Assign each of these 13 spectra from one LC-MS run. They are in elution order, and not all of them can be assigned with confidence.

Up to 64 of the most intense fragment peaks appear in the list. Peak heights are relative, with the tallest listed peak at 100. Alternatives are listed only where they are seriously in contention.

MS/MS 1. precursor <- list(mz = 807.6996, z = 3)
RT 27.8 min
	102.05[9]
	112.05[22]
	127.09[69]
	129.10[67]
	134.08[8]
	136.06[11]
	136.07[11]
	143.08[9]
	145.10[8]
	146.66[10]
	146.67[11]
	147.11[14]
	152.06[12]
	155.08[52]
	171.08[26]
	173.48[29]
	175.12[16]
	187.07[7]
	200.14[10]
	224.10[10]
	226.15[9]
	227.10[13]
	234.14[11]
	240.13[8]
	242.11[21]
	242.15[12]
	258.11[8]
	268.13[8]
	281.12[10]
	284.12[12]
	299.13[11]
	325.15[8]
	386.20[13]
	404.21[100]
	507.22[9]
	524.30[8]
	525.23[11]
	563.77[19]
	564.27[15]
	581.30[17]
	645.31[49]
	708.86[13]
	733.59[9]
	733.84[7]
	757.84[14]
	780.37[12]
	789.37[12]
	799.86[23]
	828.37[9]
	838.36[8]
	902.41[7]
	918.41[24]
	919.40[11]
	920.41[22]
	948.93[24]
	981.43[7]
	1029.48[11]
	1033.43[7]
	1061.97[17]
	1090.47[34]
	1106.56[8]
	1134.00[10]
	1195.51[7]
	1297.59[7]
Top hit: GPSGPQGP[Oxidation]GGP[Oxidation]P[Oxidation]GP[Oxidation]KGNSGEP[Oxidation]GAP[Oxidation]GSK
Estimated confidence: unlikely
Close rivals: GPSGP[Oxidation]QGP[Oxidation]GGP[Oxidation]P[Oxidation]GPKGNSGEP[Oxidation]GAP[Oxidation]GSK (unlikely); GPSGP[Oxidation]QGP[Oxidation]GGPP[Oxidation]GP[Oxidation]KGNSGEP[Oxidation]GAP[Oxidation]GSK (unlikely)
Localization is not certain.
Matched peaks, assuming the first: 102.05 is imm E, 127.09 is a2, 129.10 is y1-H2O, 147.11 is y1, 155.08 is b2, 224.10 is b3-H2O, 234.14 is y2, 242.11 is b3, 258.11 is internal-P[Oxidation]GS, 281.12 is b4-H2O, 284.12 is internal-GP[Oxidation]P[Oxidation], 299.13 is b4, 386.20 is y4-H2O, 404.21 is y4, 507.22 is b6-NH3, 645.31 is y7, 918.41 is y10, 1061.97 is y23 2+, 1134.00 is y25 2+

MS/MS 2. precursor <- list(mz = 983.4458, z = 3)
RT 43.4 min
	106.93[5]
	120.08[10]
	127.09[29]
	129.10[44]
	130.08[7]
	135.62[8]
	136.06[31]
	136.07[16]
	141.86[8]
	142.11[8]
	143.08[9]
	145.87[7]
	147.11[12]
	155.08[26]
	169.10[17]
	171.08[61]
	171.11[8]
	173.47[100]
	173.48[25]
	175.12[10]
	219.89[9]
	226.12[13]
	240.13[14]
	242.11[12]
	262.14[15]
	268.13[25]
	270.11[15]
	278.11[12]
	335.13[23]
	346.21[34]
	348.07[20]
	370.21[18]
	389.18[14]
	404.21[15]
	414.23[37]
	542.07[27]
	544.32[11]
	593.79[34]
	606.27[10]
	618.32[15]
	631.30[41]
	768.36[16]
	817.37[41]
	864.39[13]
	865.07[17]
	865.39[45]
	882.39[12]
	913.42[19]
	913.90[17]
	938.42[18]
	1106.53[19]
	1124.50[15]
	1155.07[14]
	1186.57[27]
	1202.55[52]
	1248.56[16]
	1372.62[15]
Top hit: GEP[Oxidation]GPP[Oxidation]GPAGFAGPP[Oxidation]GADGQP[Oxidation]GAKGEP[Oxidation]GDAGAK
Estimated confidence: unlikely
Close rivals: none in contention
Matched peaks: 120.08 is imm F, 129.10 is y1-H2O, 130.08 is y1-NH3, 147.11 is y1, 226.12 is internal-GPA, 242.11 is internal-P[Oxidation]GA, 268.13 is internal-P[Oxidation]GP, 346.21 is y4, 370.21 is internal-P[Oxidation]GAK, 593.79 is y13 2+, 631.30 is y7, 817.37 is y9, 864.39 is y19 2+, 1124.50 is b13, 1186.57 is y13, 1372.62 is y31-H2O 2+

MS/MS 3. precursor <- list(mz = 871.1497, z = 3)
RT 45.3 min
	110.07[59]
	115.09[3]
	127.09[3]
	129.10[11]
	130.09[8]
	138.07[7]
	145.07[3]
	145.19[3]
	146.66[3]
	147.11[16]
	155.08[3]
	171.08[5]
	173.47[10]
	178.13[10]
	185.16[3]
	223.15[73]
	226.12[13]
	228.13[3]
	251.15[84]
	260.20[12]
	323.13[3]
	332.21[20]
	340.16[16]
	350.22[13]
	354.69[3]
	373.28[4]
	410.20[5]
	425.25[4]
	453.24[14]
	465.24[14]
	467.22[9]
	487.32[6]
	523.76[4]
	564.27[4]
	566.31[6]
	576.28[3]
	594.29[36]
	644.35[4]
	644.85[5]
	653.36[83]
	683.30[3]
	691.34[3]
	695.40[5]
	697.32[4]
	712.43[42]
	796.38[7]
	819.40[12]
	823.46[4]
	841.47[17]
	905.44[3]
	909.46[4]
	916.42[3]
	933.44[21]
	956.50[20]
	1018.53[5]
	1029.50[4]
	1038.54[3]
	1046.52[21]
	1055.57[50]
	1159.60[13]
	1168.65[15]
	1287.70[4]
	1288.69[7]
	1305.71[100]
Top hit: EMLVLTATPVTPKALLHFNSIC[Carbamidomethyl]R
Estimated confidence: possible
Close rivals: none in contention
Matched peaks: 110.07 is imm H, 467.22 is y7 2+, 523.76 is y8 2+, 796.38 is y6, 933.44 is y7, 1029.50 is y8-NH3, 1046.52 is y8, 1159.60 is y9

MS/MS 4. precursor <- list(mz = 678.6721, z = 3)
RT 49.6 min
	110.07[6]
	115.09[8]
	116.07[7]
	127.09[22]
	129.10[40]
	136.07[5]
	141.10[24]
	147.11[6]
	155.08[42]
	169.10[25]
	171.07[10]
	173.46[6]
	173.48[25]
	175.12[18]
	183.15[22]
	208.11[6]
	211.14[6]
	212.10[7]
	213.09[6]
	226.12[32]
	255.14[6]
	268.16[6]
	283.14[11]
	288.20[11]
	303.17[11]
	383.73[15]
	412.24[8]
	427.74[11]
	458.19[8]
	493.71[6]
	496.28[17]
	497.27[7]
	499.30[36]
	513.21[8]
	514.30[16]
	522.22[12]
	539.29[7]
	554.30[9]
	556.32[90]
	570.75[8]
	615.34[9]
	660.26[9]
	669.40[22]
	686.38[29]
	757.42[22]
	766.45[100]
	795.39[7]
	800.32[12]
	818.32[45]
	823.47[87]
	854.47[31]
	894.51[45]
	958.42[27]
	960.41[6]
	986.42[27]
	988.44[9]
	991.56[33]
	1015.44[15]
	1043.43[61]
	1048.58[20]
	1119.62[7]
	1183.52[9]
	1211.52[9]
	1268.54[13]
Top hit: no reliable match

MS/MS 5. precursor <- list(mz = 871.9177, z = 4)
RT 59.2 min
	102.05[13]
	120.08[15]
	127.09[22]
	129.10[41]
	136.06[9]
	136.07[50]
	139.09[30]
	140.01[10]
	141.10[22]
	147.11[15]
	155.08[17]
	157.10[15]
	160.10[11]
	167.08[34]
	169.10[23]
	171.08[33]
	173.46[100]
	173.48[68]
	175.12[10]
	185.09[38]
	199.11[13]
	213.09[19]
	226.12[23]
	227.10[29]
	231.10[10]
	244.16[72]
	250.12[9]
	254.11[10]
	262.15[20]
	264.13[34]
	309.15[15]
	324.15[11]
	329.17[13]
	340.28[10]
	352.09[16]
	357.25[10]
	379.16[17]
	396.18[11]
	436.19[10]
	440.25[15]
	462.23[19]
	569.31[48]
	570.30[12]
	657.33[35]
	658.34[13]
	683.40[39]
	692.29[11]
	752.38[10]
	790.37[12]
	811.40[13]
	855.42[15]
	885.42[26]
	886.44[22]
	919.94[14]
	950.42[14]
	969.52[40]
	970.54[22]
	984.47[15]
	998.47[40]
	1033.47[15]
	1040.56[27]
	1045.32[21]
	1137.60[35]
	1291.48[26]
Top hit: SPSPPDGS[Phospho]PAATPEIRVN[Deamidated]HEPEPAGGATPGATLPK at M+1
Estimated confidence: unlikely
Close rivals: SPS[Phospho]PPDGSPAATPEIRVNHEPEPAGGATPGATLPK at M+2 (unlikely); S[Phospho]PSPPDGSPAATPEIRVNHEPEPAGGATPGATLPK at M+2 (unlikely)
Matched peaks, assuming the first: 102.05 is imm E, 129.10 is y1-H2O, 147.11 is y1, 157.10 is a2, 167.08 is b2-H2O, 185.09 is b2, 226.12 is internal-PAG, 244.16 is y2, 254.11 is b3-H2O, 324.15 is internal-PEP, 357.25 is y3, 440.25 is internal-PGATL, 569.31 is y13 2+, 683.40 is y7, 969.52 is y11, 1040.56 is y12, 1137.60 is y13

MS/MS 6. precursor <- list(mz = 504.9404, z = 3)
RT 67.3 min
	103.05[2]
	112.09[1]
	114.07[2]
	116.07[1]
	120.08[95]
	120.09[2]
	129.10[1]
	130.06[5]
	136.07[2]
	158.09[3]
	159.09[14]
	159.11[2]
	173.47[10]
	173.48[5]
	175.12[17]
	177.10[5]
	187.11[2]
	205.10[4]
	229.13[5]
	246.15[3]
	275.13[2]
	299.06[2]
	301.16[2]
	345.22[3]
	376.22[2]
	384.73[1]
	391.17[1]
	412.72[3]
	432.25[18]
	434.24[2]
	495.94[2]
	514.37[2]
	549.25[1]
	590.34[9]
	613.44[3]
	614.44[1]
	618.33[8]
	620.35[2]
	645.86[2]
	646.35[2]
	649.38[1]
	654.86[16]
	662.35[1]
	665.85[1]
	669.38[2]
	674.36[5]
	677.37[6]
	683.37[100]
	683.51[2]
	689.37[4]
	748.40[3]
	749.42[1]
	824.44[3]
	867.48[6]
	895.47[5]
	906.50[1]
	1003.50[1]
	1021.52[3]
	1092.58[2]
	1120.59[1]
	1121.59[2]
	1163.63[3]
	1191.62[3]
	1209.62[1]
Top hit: FGERALKAWSVAR with a sodium ion in place of a proton (+21.982 Da); the site is not settled
Estimated confidence: probable
Close rivals: none in contention
Matched peaks: 112.09 is imm R-NH3, 120.08 is imm F, 158.09 is y1-NH3, 159.09 is imm W, 159.11 is internal-SV-CO, 175.12 is y1, 177.10 is a2, 187.11 is internal-SV, 205.10 is b2, 229.13 is y2-NH3, 246.15 is y2, 301.16 is y5-NH3 2+, 345.22 is y3, 412.72 is b7 2+, 432.25 is y4, 618.33 is y5, 645.86 is y11-H2O 2+, 654.86 is y11 2+, 674.36 is y12-H2O 2+, 683.37 is y12 2+, 689.37 is y6, 824.44 is b7, 867.48 is a8, 895.47 is b8

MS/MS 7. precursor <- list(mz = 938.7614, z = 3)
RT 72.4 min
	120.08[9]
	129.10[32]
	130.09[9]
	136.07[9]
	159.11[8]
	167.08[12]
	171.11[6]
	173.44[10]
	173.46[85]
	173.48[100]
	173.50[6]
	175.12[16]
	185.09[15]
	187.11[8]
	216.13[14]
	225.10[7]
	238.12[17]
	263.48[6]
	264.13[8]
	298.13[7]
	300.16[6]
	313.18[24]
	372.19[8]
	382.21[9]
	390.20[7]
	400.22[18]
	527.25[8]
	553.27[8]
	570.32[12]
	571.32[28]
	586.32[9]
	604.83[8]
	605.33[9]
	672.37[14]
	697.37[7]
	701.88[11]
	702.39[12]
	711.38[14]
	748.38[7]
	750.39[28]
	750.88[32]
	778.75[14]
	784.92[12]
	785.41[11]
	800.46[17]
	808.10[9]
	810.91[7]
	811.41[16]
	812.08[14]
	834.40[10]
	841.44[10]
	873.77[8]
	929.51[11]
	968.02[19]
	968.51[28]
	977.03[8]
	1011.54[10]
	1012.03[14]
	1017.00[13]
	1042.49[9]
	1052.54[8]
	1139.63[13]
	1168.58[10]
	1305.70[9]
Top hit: VSPSKSPSLS[Phospho]PS[Phospho]PPS[Phospho]PLEKTPLGER
Estimated confidence: possible
Close rivals: VSPSKSPS[Phospho]LSPS[Phospho]PPS[Phospho]PLEKTPLGER (unlikely); VSPSKSPS[Phospho]LS[Phospho]PSPPS[Phospho]PLEKTPLGER (unlikely); VSPSKS[Phospho]PSLSPS[Phospho]PPS[Phospho]PLEKTPLGER (unlikely)
Localization is not certain.
Matched peaks, assuming the first: 159.11 is a2, 175.12 is y1, 187.11 is b2, 313.18 is internal-PSK, 400.22 is internal-SPSK, 570.32 is y10 2+, 571.32 is y5, 586.32 is b6, 604.83 is y11-H3PO4 2+, 605.33 is y11-H3PO4 2+ iso1, 672.37 is y6, 701.88 is y13-H3PO4 2+, 702.39 is y13-H3PO4 2+ iso1, 750.88 is y13 2+, 800.46 is y7, 929.51 is y8, 1139.63 is y10, 1305.70 is y12-H3PO4

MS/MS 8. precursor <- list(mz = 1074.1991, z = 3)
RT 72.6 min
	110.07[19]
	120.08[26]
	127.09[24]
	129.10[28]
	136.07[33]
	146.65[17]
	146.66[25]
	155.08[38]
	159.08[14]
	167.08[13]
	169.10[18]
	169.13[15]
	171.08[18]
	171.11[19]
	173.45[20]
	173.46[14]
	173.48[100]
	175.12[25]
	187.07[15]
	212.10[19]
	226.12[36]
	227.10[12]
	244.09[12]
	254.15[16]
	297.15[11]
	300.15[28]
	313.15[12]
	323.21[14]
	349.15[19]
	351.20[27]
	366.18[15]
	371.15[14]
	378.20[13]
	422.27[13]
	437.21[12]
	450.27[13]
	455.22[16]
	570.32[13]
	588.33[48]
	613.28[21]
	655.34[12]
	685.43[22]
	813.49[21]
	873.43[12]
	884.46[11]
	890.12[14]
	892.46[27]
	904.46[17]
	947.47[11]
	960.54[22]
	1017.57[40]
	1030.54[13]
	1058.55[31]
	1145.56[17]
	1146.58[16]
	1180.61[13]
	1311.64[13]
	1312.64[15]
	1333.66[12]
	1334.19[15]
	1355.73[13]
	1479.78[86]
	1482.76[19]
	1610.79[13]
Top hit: ASAGPAPGPVVTAEGLHPSLPS[Phospho]PTGNSTPLGSSK at M+2
Estimated confidence: possible
Close rivals: ASAGPAPGPVVTAEGLHPS[Phospho]LPSPTGNSTPLGSSK at M+2 (unlikely)
Localization is not certain.
Matched peaks, assuming the first: 110.07 is imm H, 129.10 is y1-H2O, 159.08 is b2, 212.10 is b3-H2O, 366.18 is b5-H2O, 378.20 is y4, 437.21 is b6-H2O, 455.22 is b6, 570.32 is y6-H2O, 588.33 is y6, 873.43 is y9-NH3, 947.47 is y10, 1058.55 is b13-H2O, 1311.64 is y14-H3PO4, 1312.64 is y14-H3PO4 iso1

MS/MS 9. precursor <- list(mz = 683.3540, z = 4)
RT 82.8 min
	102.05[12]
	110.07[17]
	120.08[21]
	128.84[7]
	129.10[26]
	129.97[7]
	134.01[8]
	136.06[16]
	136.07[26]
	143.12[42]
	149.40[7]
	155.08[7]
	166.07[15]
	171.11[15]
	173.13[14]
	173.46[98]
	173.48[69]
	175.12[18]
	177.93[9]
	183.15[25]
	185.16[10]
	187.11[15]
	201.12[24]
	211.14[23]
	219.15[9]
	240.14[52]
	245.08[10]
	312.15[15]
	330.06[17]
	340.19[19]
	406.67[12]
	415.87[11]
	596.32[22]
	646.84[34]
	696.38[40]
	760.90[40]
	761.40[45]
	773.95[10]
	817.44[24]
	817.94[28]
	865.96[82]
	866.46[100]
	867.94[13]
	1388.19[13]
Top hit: GIEDEQDLVPLEVTGVVFHYRSAR at M+1
Estimated confidence: probable
Close rivals: none in contention
Matched peaks: 102.05 is imm E, 110.07 is imm H, 120.08 is imm F, 136.07 is imm Y, 143.12 is a2, 171.11 is b2, 175.12 is y1, 340.19 is internal-PLE, 596.32 is y10 2+, 646.84 is y11 2+, 696.38 is y12 2+, 760.90 is y13 2+, 761.40 is y13 2+ iso1, 817.44 is y14 2+, 817.94 is y14 2+ iso1, 865.96 is y15 2+, 866.46 is y15 2+ iso1

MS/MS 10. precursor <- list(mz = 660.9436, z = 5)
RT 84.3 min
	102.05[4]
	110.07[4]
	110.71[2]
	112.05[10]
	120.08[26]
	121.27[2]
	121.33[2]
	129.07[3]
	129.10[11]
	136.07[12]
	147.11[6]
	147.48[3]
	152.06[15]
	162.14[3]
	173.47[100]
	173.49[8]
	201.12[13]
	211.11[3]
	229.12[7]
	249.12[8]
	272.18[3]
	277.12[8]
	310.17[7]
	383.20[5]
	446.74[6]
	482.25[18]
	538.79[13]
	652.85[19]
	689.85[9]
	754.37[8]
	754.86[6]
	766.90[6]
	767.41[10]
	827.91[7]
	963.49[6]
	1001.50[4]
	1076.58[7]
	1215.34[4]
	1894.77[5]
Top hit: TSDHRPVVALIDIDIFEVEAEERQNIYK at M+1
Estimated confidence: probable
Close rivals: none in contention
Matched peaks: 102.05 is imm E, 110.07 is imm H, 120.08 is imm F, 129.10 is y1-H2O, 136.07 is imm Y, 147.11 is y1, 310.17 is y2, 446.74 is b8 2+, 482.25 is b9 2+, 538.79 is b10 2+, 652.85 is b12 2+, 689.85 is y11 2+, 754.37 is y12 2+, 766.90 is b14 2+, 827.91 is y13 2+, 963.49 is b9, 1076.58 is b10

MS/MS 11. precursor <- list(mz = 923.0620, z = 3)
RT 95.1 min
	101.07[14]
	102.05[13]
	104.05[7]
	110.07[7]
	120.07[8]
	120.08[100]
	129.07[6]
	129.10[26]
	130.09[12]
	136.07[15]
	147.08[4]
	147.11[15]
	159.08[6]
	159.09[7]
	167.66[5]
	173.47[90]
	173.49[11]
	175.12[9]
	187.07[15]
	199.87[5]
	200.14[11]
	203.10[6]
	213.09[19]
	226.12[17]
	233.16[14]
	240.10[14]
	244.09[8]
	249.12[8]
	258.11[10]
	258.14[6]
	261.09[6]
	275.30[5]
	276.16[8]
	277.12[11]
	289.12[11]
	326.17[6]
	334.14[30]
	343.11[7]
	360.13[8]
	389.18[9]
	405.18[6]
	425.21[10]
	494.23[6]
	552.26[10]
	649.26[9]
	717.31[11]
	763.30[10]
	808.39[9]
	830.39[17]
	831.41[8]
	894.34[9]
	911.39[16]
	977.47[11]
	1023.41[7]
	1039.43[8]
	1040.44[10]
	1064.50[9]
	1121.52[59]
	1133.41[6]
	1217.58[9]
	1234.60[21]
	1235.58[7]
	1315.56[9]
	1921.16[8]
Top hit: TTPQYMENMEQVFEQCQQFEEK
Estimated confidence: probable
Close rivals: none in contention
Matched peaks: 101.07 is imm Q, 102.05 is imm E, 104.05 is imm M, 120.08 is imm F, 129.10 is y1-H2O, 130.09 is y1-NH3, 136.07 is imm Y, 147.11 is y1, 203.10 is b2, 258.14 is y2-H2O, 276.16 is y2, 360.13 is internal-QCQ, 389.18 is internal-PQY, 552.26 is y4, 808.39 is y6, 894.34 is y7-NH3, 911.39 is y7, 1023.41 is y16 2+, 1039.43 is y8, 1315.56 is y10

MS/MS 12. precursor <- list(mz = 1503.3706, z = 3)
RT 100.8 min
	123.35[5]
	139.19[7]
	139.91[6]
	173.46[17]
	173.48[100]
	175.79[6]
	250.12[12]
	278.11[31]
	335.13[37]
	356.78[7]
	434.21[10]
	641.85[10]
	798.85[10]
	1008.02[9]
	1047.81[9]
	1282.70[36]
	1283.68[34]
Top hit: NYGVVDPDDLYDVYC[Carbamidomethyl]YAEDLNGELFLGDPPEKLTLEEAR at M+1
Estimated confidence: possible
Close rivals: NYGVVDPDDLYDVYC[Carbamidomethyl]YAEDLN[Deamidated]GELFLGDPPEKLTLEEAR (unlikely)
The extra dalton could be deamidation or an isotope peak.
Matched peaks, assuming the first: 250.12 is a2, 278.11 is b2, 335.13 is b3, 434.21 is b4, 641.85 is y11 2+, 1282.70 is y11

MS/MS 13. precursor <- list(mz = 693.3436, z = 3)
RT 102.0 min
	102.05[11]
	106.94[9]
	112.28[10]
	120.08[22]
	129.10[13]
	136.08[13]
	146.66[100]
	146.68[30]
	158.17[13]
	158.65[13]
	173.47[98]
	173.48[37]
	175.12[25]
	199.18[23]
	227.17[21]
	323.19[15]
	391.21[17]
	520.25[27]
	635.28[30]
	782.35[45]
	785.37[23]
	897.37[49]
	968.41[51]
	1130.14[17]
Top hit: ILLDQVEEAVADFDECIR
Estimated confidence: probable
Close rivals: none in contention
Matched peaks: 102.05 is imm E, 120.08 is imm F, 175.12 is y1, 199.18 is a2, 227.17 is b2, 391.21 is y3, 520.25 is y4, 635.28 is y5, 782.35 is y6, 897.37 is y7, 968.41 is y8

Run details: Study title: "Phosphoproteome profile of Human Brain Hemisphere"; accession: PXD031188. The sample was prepared from Homo sapiens. Proteolytic enzyme: trypsin. Fragmentation was carried out by HCD, with Orbitrap Fusion as the instrument.